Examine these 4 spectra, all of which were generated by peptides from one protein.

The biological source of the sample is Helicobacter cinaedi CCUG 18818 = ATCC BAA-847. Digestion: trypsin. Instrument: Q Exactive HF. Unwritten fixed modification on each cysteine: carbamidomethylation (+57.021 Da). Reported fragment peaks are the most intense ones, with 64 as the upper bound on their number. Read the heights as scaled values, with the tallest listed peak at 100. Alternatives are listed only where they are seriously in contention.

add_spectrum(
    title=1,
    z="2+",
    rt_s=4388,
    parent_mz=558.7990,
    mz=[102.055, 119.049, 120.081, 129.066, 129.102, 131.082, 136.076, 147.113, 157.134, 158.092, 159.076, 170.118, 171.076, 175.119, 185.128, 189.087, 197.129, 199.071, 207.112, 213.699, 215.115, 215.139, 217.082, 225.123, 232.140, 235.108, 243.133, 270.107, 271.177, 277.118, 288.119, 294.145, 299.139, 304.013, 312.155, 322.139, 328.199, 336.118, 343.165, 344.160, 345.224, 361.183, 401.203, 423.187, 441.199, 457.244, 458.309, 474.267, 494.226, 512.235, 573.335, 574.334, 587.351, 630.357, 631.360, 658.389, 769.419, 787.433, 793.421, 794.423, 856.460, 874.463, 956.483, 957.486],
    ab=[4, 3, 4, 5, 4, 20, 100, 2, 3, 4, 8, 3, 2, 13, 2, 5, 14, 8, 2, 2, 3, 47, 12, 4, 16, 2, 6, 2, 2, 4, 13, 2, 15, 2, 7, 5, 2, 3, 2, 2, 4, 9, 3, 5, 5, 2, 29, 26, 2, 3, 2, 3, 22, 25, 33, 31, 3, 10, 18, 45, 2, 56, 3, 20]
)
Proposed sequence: EISEAILEGR
Estimated probability: 0.99
Peak assignments: 102.055: a1; 158.092: y1-NH3; 175.119: y1; 215.115: y2-NH3; 215.139: a2; 225.123: b2-H2O; 232.140: y2; 243.133: b2; 270.107: int SEA-H2O; 288.119: int SEA; 312.155: b3-H2O; 344.160: y3-NH3; 361.183: y3; 401.203: int ISEA; 441.199: b4-H2O; 457.244: y4-NH3; 474.267: y4; 512.235: b5-H2O; 587.351: y5; 658.389: y6; 769.419: y7-H2O; 787.433: y7; 856.460: y8-H2O; 874.463: y8

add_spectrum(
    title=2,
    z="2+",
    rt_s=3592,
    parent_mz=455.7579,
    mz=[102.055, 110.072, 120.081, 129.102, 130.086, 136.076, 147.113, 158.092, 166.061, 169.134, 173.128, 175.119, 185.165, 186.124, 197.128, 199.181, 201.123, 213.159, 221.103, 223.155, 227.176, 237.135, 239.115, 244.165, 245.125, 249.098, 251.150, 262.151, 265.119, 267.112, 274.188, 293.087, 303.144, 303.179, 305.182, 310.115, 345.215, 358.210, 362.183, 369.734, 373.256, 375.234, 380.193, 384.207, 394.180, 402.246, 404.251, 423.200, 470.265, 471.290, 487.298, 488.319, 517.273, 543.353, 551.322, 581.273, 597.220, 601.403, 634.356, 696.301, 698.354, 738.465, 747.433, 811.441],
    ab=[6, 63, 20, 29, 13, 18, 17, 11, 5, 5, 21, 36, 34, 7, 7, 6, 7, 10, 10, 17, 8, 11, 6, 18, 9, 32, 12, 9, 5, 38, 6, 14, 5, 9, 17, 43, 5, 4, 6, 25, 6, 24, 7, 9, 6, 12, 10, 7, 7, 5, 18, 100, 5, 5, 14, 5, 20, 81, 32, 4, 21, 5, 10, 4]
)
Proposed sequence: VIM[+15.9949]FVGTK
Estimated probability: 0.99
Peak assignments: 120.081: imm. F; 129.102: y1-H2O; 130.086: y1-NH3; 147.113: y1; 185.165: a2; 213.159: b2; 305.182: y3; 404.251: y4; 551.322: y5; 634.356: y6-CH4SO; 698.354: y6; 811.441: y7

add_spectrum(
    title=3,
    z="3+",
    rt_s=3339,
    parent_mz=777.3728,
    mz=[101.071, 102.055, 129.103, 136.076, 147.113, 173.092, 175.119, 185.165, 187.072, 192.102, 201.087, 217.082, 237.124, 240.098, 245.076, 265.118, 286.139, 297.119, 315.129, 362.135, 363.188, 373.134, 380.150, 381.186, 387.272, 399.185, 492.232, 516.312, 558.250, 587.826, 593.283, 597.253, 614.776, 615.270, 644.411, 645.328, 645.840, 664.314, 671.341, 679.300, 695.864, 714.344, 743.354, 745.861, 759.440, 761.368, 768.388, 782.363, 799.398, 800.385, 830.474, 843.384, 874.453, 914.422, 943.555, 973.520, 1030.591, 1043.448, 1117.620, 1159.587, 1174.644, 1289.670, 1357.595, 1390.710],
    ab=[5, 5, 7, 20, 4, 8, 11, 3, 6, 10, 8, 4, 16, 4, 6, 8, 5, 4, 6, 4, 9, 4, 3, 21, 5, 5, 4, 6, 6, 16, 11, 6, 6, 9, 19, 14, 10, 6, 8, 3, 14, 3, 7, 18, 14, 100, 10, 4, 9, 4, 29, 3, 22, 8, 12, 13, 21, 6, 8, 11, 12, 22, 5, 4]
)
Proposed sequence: AENKDLQDEQGEVIPATESEK
Estimated probability: 0.99
Peak assignments: 101.071: imm. Q; 102.055: imm. E; 129.103: y1-H2O; 147.113: y1; 173.092: a2; 187.072: int GE; 201.087: b2; 217.082: int ES; 245.076: int DE; 286.139: int GEV; 297.119: b3-H2O; 315.129: b3; 363.188: y3; 373.134: int QDE; 381.186: y7²⁺; 399.185: int PATE; 492.232: y4; 558.250: b5; 593.283: y5; 614.776: b11²⁺; 664.314: y6; 671.341: b6; 679.300: b12²⁺; 743.354: y7-H2O; 761.368: y7; 782.363: b7-NH3; 799.398: b7; 874.453: y8; 914.422: b8; 973.520: y9; 1159.587: y11; 1357.595: b12
Likely interfering peptide: YTDGSSLADKELVR/2 at m/z 777.39, with 175.119: y1; 265.118: b2; 387.272: y3; 516.312: y4; 644.411: y5; 759.440: y6; 830.474: y7; 943.555: y8; 1030.591: y9; 1117.620: y10; 1174.644: y11; 1289.670: y12; 1390.710: y13

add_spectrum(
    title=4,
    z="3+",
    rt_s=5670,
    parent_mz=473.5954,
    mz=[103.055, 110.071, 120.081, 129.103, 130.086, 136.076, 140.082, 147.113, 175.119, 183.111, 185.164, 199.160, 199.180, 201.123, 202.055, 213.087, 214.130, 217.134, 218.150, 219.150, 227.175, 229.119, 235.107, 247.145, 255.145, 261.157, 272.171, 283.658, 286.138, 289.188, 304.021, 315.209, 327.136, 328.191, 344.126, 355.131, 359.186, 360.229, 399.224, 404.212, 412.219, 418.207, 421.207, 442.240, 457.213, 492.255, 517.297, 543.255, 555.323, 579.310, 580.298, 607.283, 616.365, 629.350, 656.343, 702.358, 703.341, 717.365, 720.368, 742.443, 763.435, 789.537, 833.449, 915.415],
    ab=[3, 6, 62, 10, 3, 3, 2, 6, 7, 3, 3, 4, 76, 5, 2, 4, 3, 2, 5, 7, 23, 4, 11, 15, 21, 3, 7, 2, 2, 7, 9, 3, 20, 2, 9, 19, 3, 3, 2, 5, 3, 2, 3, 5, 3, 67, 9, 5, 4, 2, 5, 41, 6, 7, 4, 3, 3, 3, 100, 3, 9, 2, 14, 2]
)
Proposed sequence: KAPDMIFVIDAAK
Estimated probability: 0.99
Peak assignments: 120.081: imm. F; 129.103: y1-H2O; 130.086: y1-NH3; 147.113: y1; 183.111: b2-NH3; 201.123: y2-NH3; 218.150: y2; 289.188: y3; 404.212: y4; 412.219: b4; 517.297: y5; 543.255: b5; 616.365: y6; 656.343: b6; 763.435: y7

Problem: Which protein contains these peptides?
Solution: Small ribosomal subunit protein uS2 (rpsB, A0AAI8QG63).

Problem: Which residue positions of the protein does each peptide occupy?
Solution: VIMFVGTK (64-71), KAPDMIFVIDAAK (154-166), EISEAILEGR (214-223), AENKDLQDEQGEVIPATESEK (224-244).

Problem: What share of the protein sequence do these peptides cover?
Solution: Coverage: 52 of 262 residues, 20%.